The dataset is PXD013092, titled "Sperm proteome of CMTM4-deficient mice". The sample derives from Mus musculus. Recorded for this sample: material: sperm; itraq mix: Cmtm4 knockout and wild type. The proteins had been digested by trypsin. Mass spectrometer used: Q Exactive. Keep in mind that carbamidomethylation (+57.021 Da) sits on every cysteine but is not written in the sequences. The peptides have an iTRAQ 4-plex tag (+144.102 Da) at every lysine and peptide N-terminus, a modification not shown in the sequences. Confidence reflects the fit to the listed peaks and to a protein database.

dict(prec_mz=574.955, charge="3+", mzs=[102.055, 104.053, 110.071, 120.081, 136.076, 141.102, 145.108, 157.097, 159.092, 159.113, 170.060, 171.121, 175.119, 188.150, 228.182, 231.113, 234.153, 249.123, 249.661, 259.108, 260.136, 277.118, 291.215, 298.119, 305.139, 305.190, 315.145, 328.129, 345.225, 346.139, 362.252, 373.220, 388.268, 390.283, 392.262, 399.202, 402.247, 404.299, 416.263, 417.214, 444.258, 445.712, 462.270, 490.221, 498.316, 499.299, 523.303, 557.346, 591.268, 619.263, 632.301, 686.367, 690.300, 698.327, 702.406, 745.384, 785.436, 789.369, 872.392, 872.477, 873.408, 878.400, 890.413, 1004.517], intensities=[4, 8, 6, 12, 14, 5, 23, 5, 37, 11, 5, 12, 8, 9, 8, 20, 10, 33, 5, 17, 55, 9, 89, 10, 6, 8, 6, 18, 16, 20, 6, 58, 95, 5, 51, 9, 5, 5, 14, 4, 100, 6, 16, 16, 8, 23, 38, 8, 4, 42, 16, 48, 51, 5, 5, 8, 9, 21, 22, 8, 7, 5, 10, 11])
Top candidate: CGQEAVTMWQPK 0.99
PTMs: only the fixed ones; Molecular formula: C69[13C]6H119N19[15N]2O21S2; Matched intensity: 36%; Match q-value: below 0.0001; Protein match: Tektin-like protein 1 (Tektl1, Q9D4K7); Location: 39-50; Measured neutral mass: 1721.843 Da; Residues whose order the peaks leave open: G2-Q3, W9-Q10
Assignments: 102.055 imm(E); 104.053 imm(M); 145.108 intact tag; 159.092 imm(W); 291.215 y1; 305.139 b1; 388.268 y2; 490.221 b3; 498.316 y3-H2O; 499.299 y3-NH3; 591.268 a4; 619.263 b4; 690.300 b5; 702.406 y4; 789.369 b6; 890.413 b7